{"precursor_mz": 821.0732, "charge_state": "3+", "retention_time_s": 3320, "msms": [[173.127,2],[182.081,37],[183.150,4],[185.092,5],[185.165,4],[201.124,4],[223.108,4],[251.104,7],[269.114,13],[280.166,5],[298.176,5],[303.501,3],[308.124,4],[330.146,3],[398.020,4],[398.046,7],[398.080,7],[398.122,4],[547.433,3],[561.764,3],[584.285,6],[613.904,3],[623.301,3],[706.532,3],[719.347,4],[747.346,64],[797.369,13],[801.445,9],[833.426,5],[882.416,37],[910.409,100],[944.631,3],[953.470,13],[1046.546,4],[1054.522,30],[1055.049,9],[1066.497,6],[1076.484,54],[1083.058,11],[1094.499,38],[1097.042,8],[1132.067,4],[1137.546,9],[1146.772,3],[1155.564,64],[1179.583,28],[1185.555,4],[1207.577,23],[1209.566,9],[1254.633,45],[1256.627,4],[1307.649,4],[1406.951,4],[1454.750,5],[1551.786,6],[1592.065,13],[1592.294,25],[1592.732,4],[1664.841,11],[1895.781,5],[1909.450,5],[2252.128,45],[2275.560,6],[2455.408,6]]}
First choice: RYTYYYPSIVTTRPLSSSGSY
Estimated confidence: 99%
Modifications: none | Chemical formula: C113H165N27O35 | Calculated mass: 2460.1961 Da | Cleavages seen: 12 of 20 | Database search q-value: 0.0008 | Observed mass: 2460.198 Da | Order not fixed by the main ion series: R1-Y4, P14-G19
Annotated peaks:
| m/z | ion |
|---|---|
| 173.127 | internal SI-CO |
| 182.081 | y1 |
| 185.092 | internal PS |
| 201.124 | internal SI |
| 251.104 | y2-H2O |
| 269.114 | y2 |
| 280.166 | internal PSI-H2O |
| 298.176 | internal PSI |
| 308.124 | y3-H2O |
| 584.285 | b4 |
| 719.347 | a5 |
| 747.346 | b5 |
| 797.369 | y8 |
| 882.416 | a6 |
| 910.409 | b6 |
| 953.470 | y9 |
| 1054.522 | y10 |
| 1066.497 | a8 |
| 1076.484 | b8-H2O |
| 1094.499 | b8 |
| 1137.546 | y11-H2O |
| 1155.564 | y11 |
| 1179.583 | a9 |
| 1207.577 | b9 |
| 1254.633 | y12 |
| 1454.750 | y14 |
| 1664.841 | b13 |

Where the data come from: The sample was prepared from Schistosoma mansoni. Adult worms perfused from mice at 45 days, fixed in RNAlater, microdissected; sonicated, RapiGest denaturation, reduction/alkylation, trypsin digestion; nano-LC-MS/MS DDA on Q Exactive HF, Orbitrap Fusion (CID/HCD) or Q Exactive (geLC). Experimental condition: material: esophageal fragment; time: adult, 45 days after mouse infection. The digesting enzyme was trypsin.